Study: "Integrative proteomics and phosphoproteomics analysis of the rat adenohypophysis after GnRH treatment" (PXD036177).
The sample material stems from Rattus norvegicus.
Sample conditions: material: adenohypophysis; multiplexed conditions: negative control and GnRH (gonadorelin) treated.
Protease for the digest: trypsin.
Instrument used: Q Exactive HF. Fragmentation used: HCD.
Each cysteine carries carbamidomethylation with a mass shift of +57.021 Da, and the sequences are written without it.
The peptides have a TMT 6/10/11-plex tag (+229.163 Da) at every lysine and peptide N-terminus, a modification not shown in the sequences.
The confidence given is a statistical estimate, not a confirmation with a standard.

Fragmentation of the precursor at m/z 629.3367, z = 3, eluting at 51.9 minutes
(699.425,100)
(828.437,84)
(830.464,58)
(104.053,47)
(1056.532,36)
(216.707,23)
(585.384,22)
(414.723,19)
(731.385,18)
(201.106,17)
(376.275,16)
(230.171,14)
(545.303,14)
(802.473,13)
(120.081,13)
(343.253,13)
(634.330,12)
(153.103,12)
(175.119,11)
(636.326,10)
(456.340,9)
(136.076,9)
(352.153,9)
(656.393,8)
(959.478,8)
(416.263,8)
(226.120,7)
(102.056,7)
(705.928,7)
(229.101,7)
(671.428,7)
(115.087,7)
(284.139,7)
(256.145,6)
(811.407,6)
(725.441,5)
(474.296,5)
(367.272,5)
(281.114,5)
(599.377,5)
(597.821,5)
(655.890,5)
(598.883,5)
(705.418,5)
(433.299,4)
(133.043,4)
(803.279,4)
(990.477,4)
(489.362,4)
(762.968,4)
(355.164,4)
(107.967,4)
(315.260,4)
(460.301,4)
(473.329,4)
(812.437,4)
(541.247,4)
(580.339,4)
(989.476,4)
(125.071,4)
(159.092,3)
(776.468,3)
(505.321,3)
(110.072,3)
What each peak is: 102.056 E immonium, 104.053 M immonium, 159.092 W immonium, 175.119 y1, 201.106 MP-CO internal, 229.101 MP internal, 230.171 whole tag, 256.145 PW-CO internal, 284.139 PW internal, 315.260 a1, 343.253 b1, 414.723 y6++, 416.263 y3, 456.340 b2, 545.303 y4, 585.384 b3, 671.428 a4, 699.425 b4, 731.385 y5, 802.473 a5, 811.407 y6-NH3, 828.437 y6, 830.464 b5, 959.478 y7, 1056.532 y8
Interpretation: LLENMPMPWEQIR - 99%
Modifications: only the fixed ones; Molecular formula: C82[13C]4H137N20[15N]O22S2; Theoretical neutral mass: 1884.9793 Da; Share of listed intensity explained: 69%; Bonds covered: 11 of 12; Organism: Rattus norvegicus; Stretches of unproven order: Q11-I12